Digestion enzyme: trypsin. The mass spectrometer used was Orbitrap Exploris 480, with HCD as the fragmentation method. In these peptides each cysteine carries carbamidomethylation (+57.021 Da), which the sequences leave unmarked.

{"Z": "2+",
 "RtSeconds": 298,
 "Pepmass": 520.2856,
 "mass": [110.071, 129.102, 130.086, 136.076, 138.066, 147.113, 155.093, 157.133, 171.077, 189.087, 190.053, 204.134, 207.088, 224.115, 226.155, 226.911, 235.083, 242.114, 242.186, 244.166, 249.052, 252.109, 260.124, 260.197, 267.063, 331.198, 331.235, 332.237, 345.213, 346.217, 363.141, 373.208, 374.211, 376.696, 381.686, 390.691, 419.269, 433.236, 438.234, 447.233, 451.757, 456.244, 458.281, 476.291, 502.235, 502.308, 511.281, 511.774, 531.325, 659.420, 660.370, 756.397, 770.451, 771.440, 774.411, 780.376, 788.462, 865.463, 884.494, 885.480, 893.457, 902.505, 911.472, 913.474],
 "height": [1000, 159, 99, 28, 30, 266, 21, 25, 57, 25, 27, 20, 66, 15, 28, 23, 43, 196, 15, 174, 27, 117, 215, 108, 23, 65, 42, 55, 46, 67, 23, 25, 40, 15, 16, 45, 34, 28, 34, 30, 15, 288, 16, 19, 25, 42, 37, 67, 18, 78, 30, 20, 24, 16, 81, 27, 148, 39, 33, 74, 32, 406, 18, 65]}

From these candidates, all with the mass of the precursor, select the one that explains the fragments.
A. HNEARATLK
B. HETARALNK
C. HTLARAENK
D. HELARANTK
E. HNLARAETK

HNEARATLK, choice A. Count of matched b and y ions: 11 for A, 5 for B, 5 for C, 7 for D and 7 for E.

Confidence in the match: almost certain
Marked peaks: 110.071 (imm H), 129.102 (y1-H2O), 130.086 (y1-NH3), 147.113 (y1), 224.115 (a2), 235.083 (b2-NH3), 242.186 (y2-H2O), 252.109 (b2), 260.197 (y2), 363.141 (b3-H2O), 381.686 (b7-H2O 2+), 390.691 (b7 2+), 447.233 (b8 2+), 451.757 (y8 2+), 511.281 (precursor-H2O 2+), 511.774 (precursor-NH3 2+), 659.420 (y6), 770.451 (y7-H2O), 771.440 (y7-NH3), 780.376 (b7), 788.462 (y7), 865.463 (a8), 884.494 (y8-H2O), 885.480 (y8-NH3), 893.457 (b8), 902.505 (y8)